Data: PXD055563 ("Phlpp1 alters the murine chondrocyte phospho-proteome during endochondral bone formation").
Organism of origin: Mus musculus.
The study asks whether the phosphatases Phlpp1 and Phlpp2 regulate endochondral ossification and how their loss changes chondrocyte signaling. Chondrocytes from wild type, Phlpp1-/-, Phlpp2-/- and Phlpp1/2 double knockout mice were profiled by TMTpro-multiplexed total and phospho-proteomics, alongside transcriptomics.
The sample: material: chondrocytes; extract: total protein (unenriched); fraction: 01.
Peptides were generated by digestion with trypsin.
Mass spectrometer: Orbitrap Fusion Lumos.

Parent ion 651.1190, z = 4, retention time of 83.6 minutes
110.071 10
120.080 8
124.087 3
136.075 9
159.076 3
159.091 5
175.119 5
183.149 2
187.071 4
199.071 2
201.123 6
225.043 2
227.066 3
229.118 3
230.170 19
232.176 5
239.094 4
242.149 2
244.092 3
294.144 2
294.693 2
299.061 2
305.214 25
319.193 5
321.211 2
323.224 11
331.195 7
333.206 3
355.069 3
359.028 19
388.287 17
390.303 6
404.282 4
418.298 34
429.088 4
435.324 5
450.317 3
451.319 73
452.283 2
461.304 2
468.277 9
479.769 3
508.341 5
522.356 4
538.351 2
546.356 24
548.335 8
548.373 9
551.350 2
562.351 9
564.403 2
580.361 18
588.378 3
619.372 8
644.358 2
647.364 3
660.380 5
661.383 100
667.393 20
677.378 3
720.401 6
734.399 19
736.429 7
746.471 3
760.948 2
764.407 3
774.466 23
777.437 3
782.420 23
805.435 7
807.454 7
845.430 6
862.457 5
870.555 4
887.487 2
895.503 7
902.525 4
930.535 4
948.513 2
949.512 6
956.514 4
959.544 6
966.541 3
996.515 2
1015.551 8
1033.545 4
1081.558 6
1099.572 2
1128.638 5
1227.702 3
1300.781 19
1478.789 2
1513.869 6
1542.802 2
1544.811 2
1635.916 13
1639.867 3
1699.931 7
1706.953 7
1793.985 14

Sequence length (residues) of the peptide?
Residues: 15.

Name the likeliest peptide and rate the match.
(+304.21)-LQDLQGEK(+304.21)DALDSEK(+304.21)
Assignment confidence: very high

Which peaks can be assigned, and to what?
451.319 y1, 580.361 y2, 667.393 y3, 782.420 y4, 895.503 y5, 966.541 y6, 1081.558 y7, 1513.869 y8, 1699.931 y10, 418.298 b1, 546.356 b2, 661.383 b3, 774.466 b4, 902.525 b5, 959.544 b6, 760.948 b8^2, 1635.916 b9, 1706.953 b10, 562.351 y2-H2O, 764.407 y4-H2O, 949.512 y6-NH3, 644.358 b3-NH3, 390.303 a1, 746.471 a4, 159.076 int(GE-CO), 187.071 int(GE), 201.123 int(DL-CO), 229.118 int(DL), 242.149 int(LQ), 244.092 int(QD), 548.335 int(K(+304.21)D), 619.372 int(GEK(+304.21)), 677.378 int(EK(+304.21)D), 734.399 int(GEK(+304.21)D), 305.214 tag ion

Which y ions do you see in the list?
y1, y2, y3, y4, y5, y6, y7, y8 and y10.

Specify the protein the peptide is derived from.
Protein diaphanous homolog 1 (Diaph1, O08808), residues 504 to 518.

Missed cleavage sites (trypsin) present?
The sequence shows 1: after K8.

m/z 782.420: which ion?
The ion y4 accounts for m/z 782.420: the last 4 residues (DSEK), charge 1+.